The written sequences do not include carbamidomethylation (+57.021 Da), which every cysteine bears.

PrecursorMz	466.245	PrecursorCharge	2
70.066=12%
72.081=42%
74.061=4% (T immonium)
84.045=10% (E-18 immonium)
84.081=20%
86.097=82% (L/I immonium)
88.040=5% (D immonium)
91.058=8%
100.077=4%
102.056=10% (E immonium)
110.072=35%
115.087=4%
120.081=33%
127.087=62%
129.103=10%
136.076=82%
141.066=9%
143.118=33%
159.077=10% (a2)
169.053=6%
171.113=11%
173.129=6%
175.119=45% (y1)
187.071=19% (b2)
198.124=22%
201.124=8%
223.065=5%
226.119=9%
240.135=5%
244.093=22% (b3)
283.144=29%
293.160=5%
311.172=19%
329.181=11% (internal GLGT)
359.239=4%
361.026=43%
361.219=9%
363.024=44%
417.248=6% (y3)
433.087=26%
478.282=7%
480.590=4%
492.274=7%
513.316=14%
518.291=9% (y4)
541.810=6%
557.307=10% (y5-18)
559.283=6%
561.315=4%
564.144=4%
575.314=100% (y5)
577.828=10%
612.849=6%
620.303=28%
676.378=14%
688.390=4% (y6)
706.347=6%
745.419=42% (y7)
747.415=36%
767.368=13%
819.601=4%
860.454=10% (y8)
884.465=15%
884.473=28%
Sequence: ADGLGTLER, probability 99%
Chemical formula: C38H66N12O15; Theoretical neutral mass: 930.4771 Da; Intensity explained: 33%; Bonds covered: 7 of 8; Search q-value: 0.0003; From protein: Acyl-CoA dehydrogenase (CAZ10_21590, A0A069PY85); Protein positions: 30-38

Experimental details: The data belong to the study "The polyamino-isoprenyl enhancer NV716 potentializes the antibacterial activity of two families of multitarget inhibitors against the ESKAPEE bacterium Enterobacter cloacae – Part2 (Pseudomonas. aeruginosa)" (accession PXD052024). The sample is from Pseudomonas aeruginosa BWHPSA046. Target proteins of the cyclophostin/cyclipostin analog inhibitor probe CyC32yne were captured from a total lysate of Pseudomonas aeruginosa PAO1 by click-chemistry activity-based protein profiling. Probe-treated lysate was compared with a DMSO control lysate by label-free proteomics. The sample: strain: PAO1; material: total cell lysate; extract: streptavidin enrichment of desthiobiotin-clicked proteins. Proteolysis was carried out with trypsin. Which instrument? Q Exactive Plus. Where isotope peaks gave a fragment's charge, it was converted to its singly charged m/z.